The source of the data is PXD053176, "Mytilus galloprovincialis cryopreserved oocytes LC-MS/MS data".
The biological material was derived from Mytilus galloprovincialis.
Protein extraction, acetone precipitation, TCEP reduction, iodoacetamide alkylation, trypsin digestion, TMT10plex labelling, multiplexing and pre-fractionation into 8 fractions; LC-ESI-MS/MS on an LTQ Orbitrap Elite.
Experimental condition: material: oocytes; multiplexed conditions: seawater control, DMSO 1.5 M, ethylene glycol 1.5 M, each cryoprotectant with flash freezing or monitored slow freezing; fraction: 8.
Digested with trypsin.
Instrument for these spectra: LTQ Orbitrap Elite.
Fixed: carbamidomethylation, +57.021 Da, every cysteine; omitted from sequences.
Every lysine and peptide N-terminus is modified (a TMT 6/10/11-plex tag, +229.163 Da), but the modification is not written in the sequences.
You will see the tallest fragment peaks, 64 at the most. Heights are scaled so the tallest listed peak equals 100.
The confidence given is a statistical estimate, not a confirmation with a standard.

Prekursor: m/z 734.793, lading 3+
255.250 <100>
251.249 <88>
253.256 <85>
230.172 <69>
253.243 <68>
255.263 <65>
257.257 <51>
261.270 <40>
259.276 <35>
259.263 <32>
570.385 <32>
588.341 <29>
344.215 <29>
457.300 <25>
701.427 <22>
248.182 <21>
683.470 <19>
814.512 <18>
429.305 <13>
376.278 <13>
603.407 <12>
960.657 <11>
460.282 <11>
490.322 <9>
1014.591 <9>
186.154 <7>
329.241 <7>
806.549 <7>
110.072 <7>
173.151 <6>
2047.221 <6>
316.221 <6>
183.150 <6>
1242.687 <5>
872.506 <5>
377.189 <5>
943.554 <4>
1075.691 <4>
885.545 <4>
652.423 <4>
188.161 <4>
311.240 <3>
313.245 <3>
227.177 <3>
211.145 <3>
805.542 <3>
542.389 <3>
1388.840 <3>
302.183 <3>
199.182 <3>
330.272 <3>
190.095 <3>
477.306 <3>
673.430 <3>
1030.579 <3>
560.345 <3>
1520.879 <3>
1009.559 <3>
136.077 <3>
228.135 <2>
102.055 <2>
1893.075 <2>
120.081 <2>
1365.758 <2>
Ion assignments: y1+ +K (376.278) | y2+ +N (490.322) | y3+ +L (603.407) | y4+ +K (960.657) | y5+ +D (1075.691) | b1+ +N (344.215) | b2+ +L (457.300) | b3+ +L (570.385) | b4+ +L (683.470) | b5+ +M (814.512) | b6+ +A (885.545) | b7+ +E (1014.591) | a1+ (316.221) | a2+ (429.305) | a3+ (542.389) | imm(E) (102.055) | whole tag (230.172)
Match: NLLLMAEIDKLNK (prob. 0.99)
Elemental formula: C91[13C]12H179N20[15N]3O26S; Theoretical neutral mass: 2201.3426 Da; Share of listed intensity explained: 26%; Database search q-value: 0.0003; Protein: VWFD domain-containing protein (MGAL_10B075027, A0A8B6DL53); Organism: Mytilus galloprovincialis; Neutral mass: 2201.357 Da